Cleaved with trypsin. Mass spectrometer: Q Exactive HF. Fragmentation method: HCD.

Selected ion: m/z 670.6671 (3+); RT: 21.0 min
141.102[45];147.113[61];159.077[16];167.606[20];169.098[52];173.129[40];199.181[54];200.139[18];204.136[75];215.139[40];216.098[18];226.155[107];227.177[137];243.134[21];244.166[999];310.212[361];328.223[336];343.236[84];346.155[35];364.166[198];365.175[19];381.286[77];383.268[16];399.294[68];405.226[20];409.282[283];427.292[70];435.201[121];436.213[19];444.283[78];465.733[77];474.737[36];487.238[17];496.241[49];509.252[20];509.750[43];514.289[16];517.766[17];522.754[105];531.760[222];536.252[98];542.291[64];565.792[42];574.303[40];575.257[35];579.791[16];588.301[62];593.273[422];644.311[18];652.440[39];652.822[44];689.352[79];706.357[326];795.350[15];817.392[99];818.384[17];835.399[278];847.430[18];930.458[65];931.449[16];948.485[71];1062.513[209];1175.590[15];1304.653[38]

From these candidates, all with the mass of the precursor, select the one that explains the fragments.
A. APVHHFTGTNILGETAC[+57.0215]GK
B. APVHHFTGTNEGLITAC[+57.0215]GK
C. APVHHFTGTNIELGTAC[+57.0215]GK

C; APVHHFTGTNIELGTAC[+57.0215]GK. Compare the matched b and y ions: 17 for A, 14 for B and 20 for C.

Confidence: 0.99
Interpreted peaks:
* 141.102 = a2
* 147.113 = y1
* 159.077 = int TG
* 169.098 = b2
* 204.136 = y2
* 215.139 = int IE-CO
* 216.098 = int TN
* 243.134 = int IE
* 346.155 = y3-H2O
* 364.166 = y3
* 405.226 = b4
* 435.201 = y4
* 465.733 = b9-H2O^2
* 474.737 = b9^2
* 514.289 = a5
* 522.754 = b10-H2O^2
* 531.760 = b10^2
* 536.252 = y5
* 542.291 = b5
* 575.257 = y6-H2O
* 579.791 = b11-NH3^2
* 588.301 = b11^2
* 593.273 = y6
* 644.311 = b12-NH3^2
* 652.822 = b12^2
* 689.352 = b6
* 706.357 = y7
* 817.392 = y8-H2O
* 818.384 = y8-NH3
* 835.399 = y8
* 847.430 = b8
* 930.458 = b9-H2O
* 931.449 = y9-NH3
* 1062.513 = b10
* 1175.590 = b11
* 1304.653 = b12